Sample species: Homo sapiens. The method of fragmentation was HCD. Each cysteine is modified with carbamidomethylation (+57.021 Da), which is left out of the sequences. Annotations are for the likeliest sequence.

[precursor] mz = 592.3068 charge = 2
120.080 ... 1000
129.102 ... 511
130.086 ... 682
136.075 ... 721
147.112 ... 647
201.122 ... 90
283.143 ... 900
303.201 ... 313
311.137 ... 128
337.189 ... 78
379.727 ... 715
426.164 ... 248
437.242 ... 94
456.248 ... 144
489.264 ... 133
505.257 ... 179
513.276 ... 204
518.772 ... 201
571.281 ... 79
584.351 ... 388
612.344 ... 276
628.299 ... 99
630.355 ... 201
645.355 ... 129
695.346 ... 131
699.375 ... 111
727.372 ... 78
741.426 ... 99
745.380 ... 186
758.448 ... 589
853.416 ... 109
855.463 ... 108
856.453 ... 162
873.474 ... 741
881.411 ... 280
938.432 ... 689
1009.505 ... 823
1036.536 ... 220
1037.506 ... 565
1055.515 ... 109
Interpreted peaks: 147.11 [y1]; 303.20 [y3]; 489.26 [y5]; 758.45 [y7]; 379.73 [y7(2+)]; 873.47 [y8]; 437.24 [y8(2+)]; 1036.54 [y9]; 518.77 [y9(2+)]; 311.14 [b2]; 426.16 [b3]; 695.35 [b5]; 881.41 [b7]; 938.43 [b8]; 1037.51 [b9]; 129.10 [y1-H2O]; 130.09 [y1-NH3]; 741.43 [y7-NH3]; 855.46 [y8-H2O]; 856.45 [y8-NH3]; 283.14 [a2]; 853.42 [a7]; 1009.51 [a9]; 120.08 [imm(F)]; 136.08 [imm(Y)]
Proposed sequence: FYDLRGEGVK
Chance of being right: 99%
PTMs: none | Formula: C54H82N14O16 | Bonds covered: 7 of 9 | Protein match: Lysine--tRNA ligase (KARS1, Q15046) | Location: 144-153 | Taxon: Homo sapiens | Neutral mass: 1182.599 Da | Stretches of unproven order: L4-R5, G6-E7